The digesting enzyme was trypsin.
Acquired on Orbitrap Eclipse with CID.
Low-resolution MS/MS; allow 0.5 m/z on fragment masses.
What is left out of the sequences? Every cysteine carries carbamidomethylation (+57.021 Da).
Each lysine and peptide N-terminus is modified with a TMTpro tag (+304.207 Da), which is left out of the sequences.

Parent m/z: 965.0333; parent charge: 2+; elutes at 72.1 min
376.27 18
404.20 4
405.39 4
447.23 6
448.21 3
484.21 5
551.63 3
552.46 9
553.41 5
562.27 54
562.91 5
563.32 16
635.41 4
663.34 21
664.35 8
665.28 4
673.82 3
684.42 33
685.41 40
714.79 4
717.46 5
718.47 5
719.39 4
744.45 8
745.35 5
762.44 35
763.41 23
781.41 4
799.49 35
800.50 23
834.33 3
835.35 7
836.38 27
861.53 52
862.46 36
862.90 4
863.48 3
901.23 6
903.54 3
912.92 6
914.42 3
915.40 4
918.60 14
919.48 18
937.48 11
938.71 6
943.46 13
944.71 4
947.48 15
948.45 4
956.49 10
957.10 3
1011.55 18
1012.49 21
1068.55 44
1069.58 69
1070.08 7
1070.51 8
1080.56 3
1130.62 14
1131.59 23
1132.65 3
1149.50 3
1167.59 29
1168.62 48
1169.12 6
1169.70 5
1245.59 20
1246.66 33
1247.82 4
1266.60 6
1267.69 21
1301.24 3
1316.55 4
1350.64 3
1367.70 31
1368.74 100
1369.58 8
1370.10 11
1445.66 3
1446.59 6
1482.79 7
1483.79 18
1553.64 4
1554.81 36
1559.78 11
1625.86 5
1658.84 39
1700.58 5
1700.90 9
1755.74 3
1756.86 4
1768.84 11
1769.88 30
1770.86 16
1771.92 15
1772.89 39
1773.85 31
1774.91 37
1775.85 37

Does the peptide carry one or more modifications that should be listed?
No modifications to list.

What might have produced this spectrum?
AADTVVGPDDTVLVPR (0.99)

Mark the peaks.
376.27 = b1, 447.23 = b2, 484.21 = y4, 562.27 = b3, 635.41 = a4, 663.34 = b4, 664.35 = b4 iso1, 684.42 = y6, 744.45 = b5-H2O, 762.44 = b5, 781.41 = y7-H2O, 799.49 = y7, 800.50 = y7 iso1, 861.53 = b6, 862.46 = b6 iso1, 914.42 = y8, 918.60 = b7, 1011.55 = y9, 1068.55 = y10, 1130.62 = b9, 1167.59 = y11, 1245.59 = b10, 1266.60 = y12, 1350.64 = y13-NH3, 1367.70 = y13, 1445.66 = b12, 1482.79 = y14

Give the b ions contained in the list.
b1, b2, b3, b4, b5, b6, b7, b9, b10 and b12.

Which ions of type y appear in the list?
y4, y6, y7, y8, y9, y10, y11, y12, y13 and y14.

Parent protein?
2-hydroxyhepta-2,4-diene-1,7-dioate isomerase (KY5_3012c, A0A291Q8A1), residues 104 to 119.

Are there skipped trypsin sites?
No missed cleavages.